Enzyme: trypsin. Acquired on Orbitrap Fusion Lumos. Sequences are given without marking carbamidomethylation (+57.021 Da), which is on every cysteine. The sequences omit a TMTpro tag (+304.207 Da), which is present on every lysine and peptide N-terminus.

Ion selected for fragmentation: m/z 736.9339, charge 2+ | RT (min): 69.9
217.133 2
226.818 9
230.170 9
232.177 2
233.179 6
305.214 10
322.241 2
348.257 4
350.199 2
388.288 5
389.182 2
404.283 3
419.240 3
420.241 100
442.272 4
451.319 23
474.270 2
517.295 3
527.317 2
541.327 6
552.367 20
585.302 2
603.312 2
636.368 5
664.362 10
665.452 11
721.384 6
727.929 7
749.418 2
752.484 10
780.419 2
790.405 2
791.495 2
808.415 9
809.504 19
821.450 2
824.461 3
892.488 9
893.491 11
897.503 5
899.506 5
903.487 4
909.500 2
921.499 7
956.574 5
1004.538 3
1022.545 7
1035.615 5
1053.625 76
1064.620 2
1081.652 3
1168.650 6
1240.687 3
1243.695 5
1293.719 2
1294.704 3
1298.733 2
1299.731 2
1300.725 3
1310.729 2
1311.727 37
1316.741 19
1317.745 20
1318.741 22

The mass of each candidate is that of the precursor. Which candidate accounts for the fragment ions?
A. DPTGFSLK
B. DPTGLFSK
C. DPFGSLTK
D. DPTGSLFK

The answer is C.

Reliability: secure, 99%
Annotation: [(305.214, "cleaved tag"), (389.182, "internal PFGS"), (420.241, "b1"), (451.319, "y1"), (517.295, "b2"), (527.317, "y7^2+"), (552.367, "y2"), (603.312, "internal PFGSLT"), (636.368, "a3"), (664.362, "b3"), (665.452, "y3"), (721.384, "b4"), (727.929, "precursor-H2O^2+"), (752.484, "y4"), (780.419, "a5"), (790.405, "b5-H2O"), (791.495, "y5-H2O"), (808.415, "b5"), (809.504, "y5"), (903.487, "b6-H2O"), (921.499, "b6"), (956.574, "y6"), (1004.538, "b7-H2O"), (1022.545, "b7"), (1035.615, "y7-H2O"), (1053.625, "y7")]